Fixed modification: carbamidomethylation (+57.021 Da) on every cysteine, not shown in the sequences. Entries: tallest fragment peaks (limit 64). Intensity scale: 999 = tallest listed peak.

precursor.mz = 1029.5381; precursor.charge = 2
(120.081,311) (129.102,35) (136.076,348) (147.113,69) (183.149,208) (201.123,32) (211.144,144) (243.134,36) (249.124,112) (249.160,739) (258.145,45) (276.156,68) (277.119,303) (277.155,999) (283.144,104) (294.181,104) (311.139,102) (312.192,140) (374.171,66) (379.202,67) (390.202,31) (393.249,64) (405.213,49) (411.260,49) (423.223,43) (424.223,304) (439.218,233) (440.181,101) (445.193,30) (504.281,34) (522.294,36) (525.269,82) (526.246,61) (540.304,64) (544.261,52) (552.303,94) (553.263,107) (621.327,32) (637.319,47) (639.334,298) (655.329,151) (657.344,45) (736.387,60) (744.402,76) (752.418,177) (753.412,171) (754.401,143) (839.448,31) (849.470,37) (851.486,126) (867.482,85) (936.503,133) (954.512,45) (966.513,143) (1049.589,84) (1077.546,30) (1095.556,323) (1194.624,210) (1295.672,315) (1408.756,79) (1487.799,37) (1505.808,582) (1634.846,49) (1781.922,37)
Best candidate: LYFEPLTVEDVLSIYEK
Probability correct: 99%
Mods: none
Calculated mass: 2057.0609 Da
Precursor mass error: +0.4 ppm
Explained intensity: 87%
Bond coverage: 15 of 16
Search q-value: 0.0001
From protein: Carbamoyl-phosphate synthase large subunit (carB, A0A857DFD0)
Protein positions: 608-624
Organism: Dehalobacter restrictus
Measured neutral mass: 2057.062 Da
Order not fixed by the main ion series: L1-Y2
Fragment annotation: 120.081 -> imm F, 129.102 -> y1-H2O, 136.076 -> imm Y, 147.113 -> y1, 183.149 -> int. PL-CO, 201.123 -> int. TV, 211.144 -> int. PL, 249.124 -> int. FE-CO, 249.160 -> a2, 258.145 -> y2-H2O, 276.156 -> y2, 277.119 -> int. FE, 277.155 -> b2, 283.144 -> int. YF-CO, 294.181 -> int. PLT-H2O, 311.139 -> int. YF, 312.192 -> int. PLT, 374.171 -> int. FEP, 411.260 -> int. PLTV, 424.223 -> b3, 439.218 -> y3, 440.181 -> int. YFE, 445.193 -> int. TVED, 525.269 -> a4, 540.304 -> int. PLTVE, 552.303 -> y4, 553.263 -> b4, 621.327 -> y5-H2O, 639.334 -> y5, 655.329 -> int. PLTVED, 744.402 -> y13-H2O++, 752.418 -> y6, 753.412 -> y13++, 851.486 -> y7, 966.513 -> y8, 1077.546 -> y9-H2O, 1095.556 -> y9, 1194.624 -> y10, 1295.672 -> y11, 1408.756 -> y12, 1487.799 -> y13-H2O, 1505.808 -> y13, 1634.846 -> y14, 1781.922 -> y15

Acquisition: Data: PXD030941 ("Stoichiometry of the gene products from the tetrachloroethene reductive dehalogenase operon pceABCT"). The sample material stems from Dehalobacter restrictus. The proteins underwent trypsin digestion. Instrument used: Orbitrap Exploris 480. Fragmentation used: HCD.